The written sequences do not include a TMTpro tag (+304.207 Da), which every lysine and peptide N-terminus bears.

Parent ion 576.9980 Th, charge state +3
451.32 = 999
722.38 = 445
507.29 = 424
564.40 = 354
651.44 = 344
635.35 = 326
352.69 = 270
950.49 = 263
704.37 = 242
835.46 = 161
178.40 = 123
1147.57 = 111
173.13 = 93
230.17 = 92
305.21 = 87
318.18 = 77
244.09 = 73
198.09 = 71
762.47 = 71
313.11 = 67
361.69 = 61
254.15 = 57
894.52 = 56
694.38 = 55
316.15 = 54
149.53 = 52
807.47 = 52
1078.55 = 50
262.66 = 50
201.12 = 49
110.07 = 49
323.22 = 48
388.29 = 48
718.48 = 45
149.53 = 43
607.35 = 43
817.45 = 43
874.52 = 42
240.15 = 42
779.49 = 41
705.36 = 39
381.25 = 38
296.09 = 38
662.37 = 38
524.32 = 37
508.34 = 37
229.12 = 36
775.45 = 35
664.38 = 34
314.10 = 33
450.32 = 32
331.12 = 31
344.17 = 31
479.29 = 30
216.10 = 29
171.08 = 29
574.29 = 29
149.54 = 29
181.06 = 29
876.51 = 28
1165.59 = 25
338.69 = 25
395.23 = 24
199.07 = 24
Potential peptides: {"W[Oxidation]QSLDQSIK": "90%"}
Monoisotopic mass: 1727.9703 Da | Mass error: +1.1 ppm | Backbone bonds with an ion: 8 of 8 | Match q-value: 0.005 | Protein match: ARS-binding factor 2, mitochondrial (ABF2, Q02486) | Location: 154-162 | Taxon: Saccharomyces cerevisiae | Observed mass: 1727.972 Da | Residues whose order the peaks leave open: none
Ion assignments: 173.13 is internal SL-CO, 198.09 is internal QS-H2O, 201.12 is internal SL, 216.10 is internal QS, 229.12 is internal LD, 244.09 is internal DQ, 305.21 is cleaved tag, 313.11 is internal DQS-H2O, 316.15 is internal SLD, 331.12 is internal DQS, 381.25 is y4-H2O^2+, 451.32 is y1, 479.29 is a1, 507.29 is b1, 564.40 is y2, 607.35 is a2, 635.35 is b2, 651.44 is y3, 694.38 is a3, 704.37 is b3-H2O, 705.36 is b3-NH3, 722.38 is b3, 762.47 is y4-NH3, 779.49 is y4, 807.47 is a4, 817.45 is b4-H2O, 835.46 is b4, 876.51 is y5-H2O, 894.52 is y5, 950.49 is b5, 1078.55 is b6, 1147.57 is b7-H2O, 1165.59 is b7

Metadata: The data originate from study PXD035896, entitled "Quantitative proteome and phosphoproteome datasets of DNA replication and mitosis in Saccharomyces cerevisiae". Biological source: Saccharomyces cerevisiae. Experimental condition: strain: W303; material: cells; genotype: wild type; medium: YEPD (yeast extract, peptone, glucose); method: TMT isobaric labelling. Protein digestion was performed with trypsin. The data were collected using HCD fragmentation.